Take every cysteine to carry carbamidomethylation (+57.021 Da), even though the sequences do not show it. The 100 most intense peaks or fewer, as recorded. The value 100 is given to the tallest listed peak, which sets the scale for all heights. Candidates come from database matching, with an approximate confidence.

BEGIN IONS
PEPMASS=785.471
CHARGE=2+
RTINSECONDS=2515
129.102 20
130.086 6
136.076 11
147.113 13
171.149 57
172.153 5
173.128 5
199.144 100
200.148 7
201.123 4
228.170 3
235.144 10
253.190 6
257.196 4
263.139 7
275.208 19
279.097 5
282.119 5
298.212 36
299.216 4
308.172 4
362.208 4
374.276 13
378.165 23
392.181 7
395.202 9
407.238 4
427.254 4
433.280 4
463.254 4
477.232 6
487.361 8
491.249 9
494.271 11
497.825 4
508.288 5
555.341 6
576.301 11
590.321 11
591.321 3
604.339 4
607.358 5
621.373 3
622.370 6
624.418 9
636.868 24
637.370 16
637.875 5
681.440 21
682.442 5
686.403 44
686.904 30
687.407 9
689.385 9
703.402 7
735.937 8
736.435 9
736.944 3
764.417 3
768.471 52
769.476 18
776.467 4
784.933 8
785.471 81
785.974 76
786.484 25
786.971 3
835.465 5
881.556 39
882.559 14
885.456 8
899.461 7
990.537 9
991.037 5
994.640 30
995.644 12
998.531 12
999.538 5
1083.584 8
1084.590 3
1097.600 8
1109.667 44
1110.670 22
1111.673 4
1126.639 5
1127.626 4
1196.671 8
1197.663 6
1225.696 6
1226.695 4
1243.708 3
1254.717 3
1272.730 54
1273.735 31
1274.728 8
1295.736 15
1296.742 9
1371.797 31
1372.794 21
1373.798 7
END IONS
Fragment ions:
| m/z | ion |
|---|---|
| 147.113 | y1 |
| 275.208 | y2 |
| 374.276 | y3 |
| 487.361 | y4 |
| 624.418 | y5 |
| 681.440 | y6 |
| 768.471 | y7 |
| 881.556 | y8 |
| 994.640 | y9 |
| 497.825 | y9²⁺ |
| 1109.667 | y10 |
| 555.341 | y10²⁺ |
| 1272.730 | y11 |
| 636.868 | y11²⁺ |
| 1371.797 | y12 |
| 686.403 | y12²⁺ |
| 735.937 | y13²⁺ |
| 199.144 | b2 |
| 298.212 | b3 |
| 576.301 | b5 |
| 689.385 | b6 |
| 1083.584 | b10 |
| 1196.671 | b11 |
| 1295.736 | b12 |
| 129.102 | y1-H2O |
| 130.086 | y1-NH3 |
| 257.196 | y2-H2O |
| 1254.717 | y11-H2O |
| 171.149 | a2 |
| 776.467 | precursor-H2O²⁺ |
| 785.471 | precursor²⁺ |
| 173.128 | internal LS-CO |
| 201.123 | internal LS |
| 228.170 | internal VK |
| 235.144 | internal VY-CO |
| 263.139 | internal VY |
| 279.097 | internal YD |
| 282.119 | internal SGH |
| 308.172 | internal GHI |
| 362.208 | internal VVY |
| 378.165 | internal VYD |
| 392.181 | internal YDL |
| 395.202 | internal LSGH |
| 407.238 | internal GHIV |
| 477.232 | internal VVYD |
| 491.249 | internal VYDL |
| 136.076 | Imm-Y |
| 172.153 | a2 iso1 |
| 200.148 | b2 iso1 |
| 299.216 | b3 iso1 |
| 637.370 | y11²⁺ iso1 |
| 637.875 | y11²⁺ iso2 |
| 682.442 | y6 iso1 |
| 686.904 | y12²⁺ iso1 |
| 687.407 | y12²⁺ iso2 |
| 736.435 | y13²⁺ iso1 |
| 769.476 | y7 iso1 |
| 785.974 | precursor²⁺ iso1 |
| 882.559 | y8 iso1 |
| 995.644 | y9 iso1 |
| 1084.590 | b10 iso1 |
| 1110.670 | y10 iso1 |
| 1111.673 | y10 iso2 |
| 1273.735 | y11 iso1 |
| 1274.728 | y11 iso2 |
| 1296.742 | b12 iso1 |
| 1372.794 | y12 iso1 |
| 1373.798 | y12 iso2 |
Suggested sequence: VVVYDLLSGHIVKK
Conf.: 0.99
Intensity explained: 86%
Protein: DDB1- and CUL4-associated factor 11 (DCAF11, Q8TEB1)
Species: Homo sapiens

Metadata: In terms of species, the sample is from Homo sapiens. enzyme=trypsin. Fragmented by HCD.